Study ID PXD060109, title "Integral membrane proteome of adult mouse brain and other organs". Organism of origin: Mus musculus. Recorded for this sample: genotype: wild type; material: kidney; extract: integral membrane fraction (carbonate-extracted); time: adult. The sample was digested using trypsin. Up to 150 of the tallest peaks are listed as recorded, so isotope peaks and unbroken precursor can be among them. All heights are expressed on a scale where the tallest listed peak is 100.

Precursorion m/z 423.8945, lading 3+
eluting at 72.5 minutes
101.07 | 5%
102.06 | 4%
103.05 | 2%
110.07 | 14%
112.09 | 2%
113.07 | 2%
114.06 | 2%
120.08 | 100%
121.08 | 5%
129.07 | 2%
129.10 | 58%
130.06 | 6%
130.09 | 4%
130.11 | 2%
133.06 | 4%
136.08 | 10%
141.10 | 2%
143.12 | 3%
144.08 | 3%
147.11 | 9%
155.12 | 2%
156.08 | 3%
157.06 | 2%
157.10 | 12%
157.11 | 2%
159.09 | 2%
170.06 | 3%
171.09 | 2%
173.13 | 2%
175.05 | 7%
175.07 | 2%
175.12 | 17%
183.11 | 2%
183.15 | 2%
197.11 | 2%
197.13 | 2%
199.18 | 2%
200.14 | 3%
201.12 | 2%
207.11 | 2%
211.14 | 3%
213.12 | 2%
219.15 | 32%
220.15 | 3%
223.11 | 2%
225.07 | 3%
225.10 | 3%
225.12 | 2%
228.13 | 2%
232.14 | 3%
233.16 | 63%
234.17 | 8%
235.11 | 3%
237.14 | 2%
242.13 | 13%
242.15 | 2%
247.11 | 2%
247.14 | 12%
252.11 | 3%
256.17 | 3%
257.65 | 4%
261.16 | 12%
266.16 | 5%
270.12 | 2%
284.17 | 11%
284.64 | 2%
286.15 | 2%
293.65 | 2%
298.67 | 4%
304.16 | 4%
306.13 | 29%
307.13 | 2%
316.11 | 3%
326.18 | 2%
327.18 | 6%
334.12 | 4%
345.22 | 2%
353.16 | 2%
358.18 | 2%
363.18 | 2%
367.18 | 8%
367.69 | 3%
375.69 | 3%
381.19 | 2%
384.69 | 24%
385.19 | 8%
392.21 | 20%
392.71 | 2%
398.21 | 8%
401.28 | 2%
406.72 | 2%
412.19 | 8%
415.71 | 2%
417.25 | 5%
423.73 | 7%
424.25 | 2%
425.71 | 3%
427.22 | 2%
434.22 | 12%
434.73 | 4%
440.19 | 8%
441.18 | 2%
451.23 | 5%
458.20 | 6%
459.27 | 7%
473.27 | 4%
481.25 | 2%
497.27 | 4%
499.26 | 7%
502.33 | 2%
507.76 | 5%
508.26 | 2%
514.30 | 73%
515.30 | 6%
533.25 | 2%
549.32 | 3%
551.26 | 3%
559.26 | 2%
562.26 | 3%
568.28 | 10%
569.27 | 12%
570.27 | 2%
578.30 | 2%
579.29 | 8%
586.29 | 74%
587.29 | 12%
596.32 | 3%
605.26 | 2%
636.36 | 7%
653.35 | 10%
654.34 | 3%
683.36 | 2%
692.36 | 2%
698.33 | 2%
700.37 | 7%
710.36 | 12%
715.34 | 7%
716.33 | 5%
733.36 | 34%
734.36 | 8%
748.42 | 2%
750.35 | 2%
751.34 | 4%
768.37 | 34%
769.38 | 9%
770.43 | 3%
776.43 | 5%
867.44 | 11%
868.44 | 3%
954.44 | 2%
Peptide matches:
1) GVVFVN[+0.9840]GHNLGR | confident
PTMs: deamidation on N6 | Monoisotopic mass: 1268.6626 Da | Error: -0.7 ppm | Cleavages seen: 10 of 11 | Neutral mass: 1268.662 Da | Residues whose order the peaks leave open: G1-V2
Peak labels:
175.12	y1
232.14	y2
345.22	y3
459.27	y4
596.32	y5
298.67	y5(2+)
653.35	y6
327.18	y6(2+)
768.37	y7
384.69	y7(2+)
867.44	y8
434.22	y8(2+)
507.76	y9(2+)
157.10	b2
256.17	b3
157.11	y1-18
751.34	y7-17
425.71	y8-17(2+)
129.10	a2
110.07	immonium H
112.09	immonium R-17
120.08	immonium F
121.08	immonium F 13C
130.11	a2 13C
385.19	y7(2+) 13C
434.73	y8(2+) 13C
508.26	y9(2+) 13C
769.38	y7 13C
868.44	y8 13C